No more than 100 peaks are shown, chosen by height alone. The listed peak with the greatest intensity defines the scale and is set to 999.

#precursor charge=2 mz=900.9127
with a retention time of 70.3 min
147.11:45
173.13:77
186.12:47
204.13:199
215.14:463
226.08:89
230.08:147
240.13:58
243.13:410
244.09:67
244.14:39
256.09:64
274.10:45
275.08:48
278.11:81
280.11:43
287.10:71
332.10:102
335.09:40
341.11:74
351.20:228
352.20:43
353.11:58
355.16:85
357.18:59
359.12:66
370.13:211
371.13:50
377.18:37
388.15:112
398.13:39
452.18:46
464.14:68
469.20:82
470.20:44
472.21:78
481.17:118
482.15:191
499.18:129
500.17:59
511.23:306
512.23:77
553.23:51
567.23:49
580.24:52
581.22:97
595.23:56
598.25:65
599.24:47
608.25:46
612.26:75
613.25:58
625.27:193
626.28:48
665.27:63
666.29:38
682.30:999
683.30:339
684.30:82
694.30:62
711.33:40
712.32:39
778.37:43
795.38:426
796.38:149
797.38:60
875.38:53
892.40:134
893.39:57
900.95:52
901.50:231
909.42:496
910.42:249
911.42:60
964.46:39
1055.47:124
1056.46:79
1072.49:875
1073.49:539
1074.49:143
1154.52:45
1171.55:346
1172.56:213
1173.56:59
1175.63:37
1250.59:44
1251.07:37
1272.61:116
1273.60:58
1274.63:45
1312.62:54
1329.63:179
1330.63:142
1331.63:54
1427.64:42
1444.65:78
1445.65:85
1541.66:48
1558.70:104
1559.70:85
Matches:
1) IENDGTVYNIGNC(cam)FGK (prob. 0.99)
PTMs: carbamidomethylation on C13
Theoretical neutral mass: 1799.8148 Da
Explained intensity: 78%
Source protein: Retinoid isomerohydrolase (RPE65, Q16518)
Residues: 183-198
Protein's organism: Homo sapiens
Observed mass: 1799.811 Da
Order not fixed by the main ion series: I1-E2
Peak labels: {"147.11": "y1", "204.13": "y2", "351.20": "y3", "511.23": "y4", "625.27": "y5", "682.30": "y6", "795.38": "y7", "909.42": "y8", "1072.49": "y9", "1171.55": "y10", "1272.61": "y11", "1329.63": "y12", "1444.65": "y13", "1558.70": "y14", "243.13": "b2", "357.18": "b3", "472.21": "b4", "892.40": "b8", "186.12": "y2-H2O", "608.25": "y5-NH3", "665.27": "y6-NH3", "1055.47": "y9-NH3", "1154.52": "y10-NH3", "1427.64": "y13-NH3", "1541.66": "y14-NH3", "612.26": "b6-H2O", "711.33": "b7-H2O", "875.38": "b8-NH3", "215.14": "a2", "226.08": "internal-EN-H2O", "230.08": "internal-ND", "244.09": "internal-EN", "256.09": "internal-DGT-H2O", "274.10": "internal-DGT", "275.08": "internal-NC(cam)", "278.11": "internal-YN", "287.10": "internal-NDG", "332.10": "internal-GNC(cam)", "341.11": "internal-END-H2O", "359.12": "internal-END", "377.18": "internal-VYN", "244.14": "b2 isotope", "352.20": "y3 isotope", "512.23": "y4 isotope", "626.28": "y5 isotope", "683.30": "y6 isotope", "684.30": "y6 2nd isotope", "796.38": "y7 isotope", "797.38": "y7 2nd isotope", "910.42": "y8 isotope", "911.42": "y8 2nd isotope", "1056.46": "y9-NH3 isotope", "1073.49": "y9 isotope", "1074.49": "y9 2nd isotope", "1172.56": "y10 isotope", "1173.56": "y10 2nd isotope", "1273.60": "y11 isotope", "1330.63": "y12 isotope", "1331.63": "y12 2nd isotope", "1445.65": "y13 isotope", "1559.70": "y14 isotope"}

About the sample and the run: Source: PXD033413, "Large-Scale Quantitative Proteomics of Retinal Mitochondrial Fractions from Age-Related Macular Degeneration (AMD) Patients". The sample was prepared from Homo sapiens. Cleavage enzyme: trypsin. Spectra were acquired on Orbitrap Fusion Lumos.